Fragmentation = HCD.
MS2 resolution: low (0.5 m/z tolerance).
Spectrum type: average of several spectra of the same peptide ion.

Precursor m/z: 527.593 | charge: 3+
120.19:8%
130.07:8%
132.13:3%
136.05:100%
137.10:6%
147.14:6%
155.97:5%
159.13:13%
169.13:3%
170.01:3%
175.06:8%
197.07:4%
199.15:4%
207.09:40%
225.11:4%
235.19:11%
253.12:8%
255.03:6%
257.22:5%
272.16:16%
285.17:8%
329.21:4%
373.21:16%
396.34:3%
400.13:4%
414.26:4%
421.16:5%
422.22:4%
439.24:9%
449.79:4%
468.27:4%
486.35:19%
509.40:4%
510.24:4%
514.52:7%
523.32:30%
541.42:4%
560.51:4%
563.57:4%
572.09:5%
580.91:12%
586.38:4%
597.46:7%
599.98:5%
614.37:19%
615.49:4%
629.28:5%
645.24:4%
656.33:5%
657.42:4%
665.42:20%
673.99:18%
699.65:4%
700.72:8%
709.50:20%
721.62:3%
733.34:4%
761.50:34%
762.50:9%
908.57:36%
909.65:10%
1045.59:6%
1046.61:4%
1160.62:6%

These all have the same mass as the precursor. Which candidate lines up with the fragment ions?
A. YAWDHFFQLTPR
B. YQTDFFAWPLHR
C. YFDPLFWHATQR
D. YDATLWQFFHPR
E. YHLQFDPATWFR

A = YAWDHFFQLTPR. Matched b and y ions: 15 for A, 3 for B, 4 for C, 4 for D and 5 for E.

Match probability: 99%
Peak identities:
| m/z | ion |
|---|---|
| 175.06 | y1 +R |
| 272.16 | y2 +P |
| 373.21 | y3 +T |
| 486.35 | y4 +L |
| 614.37 | y5 +Q |
| 761.50 | y6 +F |
| 908.57 | y7 +F |
| 1045.59 | y8 +H |
| 523.32 | y8(2+) |
| 1160.62 | y9 +D |
| 580.91 | y9(2+) |
| 673.99 | y10(2+) +W |
| 709.50 | y11(2+) +A |
| 235.19 | b2 +YA |
| 421.16 | b3 +W |
| 207.09 | a2 |
| 120.19 | F immonium |
| 136.05 | Y immonium |
| 159.13 | W immonium |
| 615.49 | y5 isotope |
| 762.50 | y6 isotope |
| 909.65 | y7 isotope |
| 1046.61 | y8 isotope |